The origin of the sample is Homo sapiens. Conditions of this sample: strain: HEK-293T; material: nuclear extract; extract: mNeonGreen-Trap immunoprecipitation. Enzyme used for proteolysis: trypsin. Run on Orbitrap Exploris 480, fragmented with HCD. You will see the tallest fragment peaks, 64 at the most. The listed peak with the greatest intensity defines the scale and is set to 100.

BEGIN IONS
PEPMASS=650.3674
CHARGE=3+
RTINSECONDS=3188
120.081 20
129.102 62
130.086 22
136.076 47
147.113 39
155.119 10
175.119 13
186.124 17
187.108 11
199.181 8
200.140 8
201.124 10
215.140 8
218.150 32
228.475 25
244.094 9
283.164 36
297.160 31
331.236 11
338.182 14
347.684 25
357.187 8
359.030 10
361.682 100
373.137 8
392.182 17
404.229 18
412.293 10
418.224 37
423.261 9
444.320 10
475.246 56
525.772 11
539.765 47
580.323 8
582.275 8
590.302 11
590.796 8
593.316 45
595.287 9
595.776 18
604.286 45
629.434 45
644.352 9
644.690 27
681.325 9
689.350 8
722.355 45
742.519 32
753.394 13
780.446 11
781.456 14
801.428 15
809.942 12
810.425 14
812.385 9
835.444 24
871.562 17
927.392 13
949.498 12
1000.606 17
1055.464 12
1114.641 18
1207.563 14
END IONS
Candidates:
1. AERVHELNEEIGKLLAK - 99%
Modified residues: none; Calculated monoisotopic mass: 1948.0742 Da; Matched intensity: 70%; Protein match: Putative RNA-binding protein Luc7-like 2 (LUC7L2, Q9Y383); Protein positions: 123-139; Taxon: Homo sapiens; Neutral mass: 1948.080 Da
Marked peaks: y1-18 = 129.102, y1-17 = 130.086, y1 = 147.113, GK internal = 186.124, y2-18 = 200.140, y2-17 = 201.124, y2 = 218.150, NE internal = 244.094, b5(2+) = 297.160, y3 = 331.236, b3 = 357.187, b6(2+) = 361.682, NEE internal = 373.137, IGKL internal = 412.293, b7(2+) = 418.224, y4 = 444.320, b8(2+) = 475.246, b9(2+) = 539.765, b5 = 593.316, b10-18(2+) = 595.287, b10-17(2+) = 595.776, b10(2+) = 604.286, y6 = 629.434, parent-18(3+) = 644.352, parent-17(3+) = 644.690, b12(2+) = 689.350, b6 = 722.355, y7 = 742.519, b13(2+) = 753.394, b14-17(2+) = 801.428, b14(2+) = 809.942, b7 = 835.444, y8 = 871.562, b8 = 949.498, y9 = 1000.606, y10 = 1114.641, b10 = 1207.563